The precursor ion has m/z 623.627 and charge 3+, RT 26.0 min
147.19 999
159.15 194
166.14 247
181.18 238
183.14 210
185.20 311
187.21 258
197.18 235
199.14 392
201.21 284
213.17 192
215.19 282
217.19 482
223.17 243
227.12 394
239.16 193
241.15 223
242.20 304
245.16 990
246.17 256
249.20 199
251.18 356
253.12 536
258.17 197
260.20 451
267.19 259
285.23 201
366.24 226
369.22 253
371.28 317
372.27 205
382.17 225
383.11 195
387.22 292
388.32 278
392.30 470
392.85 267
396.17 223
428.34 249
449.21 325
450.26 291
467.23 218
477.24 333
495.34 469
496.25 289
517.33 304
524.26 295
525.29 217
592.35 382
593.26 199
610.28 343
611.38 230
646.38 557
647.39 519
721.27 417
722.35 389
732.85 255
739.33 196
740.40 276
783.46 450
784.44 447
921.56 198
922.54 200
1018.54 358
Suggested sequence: EDLHDEISFHEEQIK (confidence 99%)
Theoretical neutral mass: 1867.8588 Da | Share of listed intensity explained: 35% | Bond coverage: 10 of 14 | Protein match: Regulatory protein zeste (LOC409090, A0A7M7IMA3) | Protein positions: 362-376 | Measured neutral mass: 1867.859 Da | Residues whose order the peaks leave open: E1-D2, L3-H4, I7-F9
Interpreted peaks: 147.19 is y1, 217.19 is a2, 227.12 is b2-H2O, 242.20 is y2-H2O, 245.16 is b2, 260.20 is y2, 388.32 is y3, 392.30 is y6(2+), 467.23 is a4, 477.24 is b4-H2O, 495.34 is b4, 517.33 is y4, 610.28 is b5, 646.38 is y5, 739.33 is b6, 783.46 is y6

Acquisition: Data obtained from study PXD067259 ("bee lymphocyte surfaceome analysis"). The sample comes from Apis mellifera. Sample conditions: material: hemocytes; extract: cell-surface tryptic shaving peptides. Proteins were subjected to digestion with trypsin. The spectra come from Orbitrap Exploris 240, and fragmentation was by HCD. The fragment scans are low resolution (about ±0.5 m/z).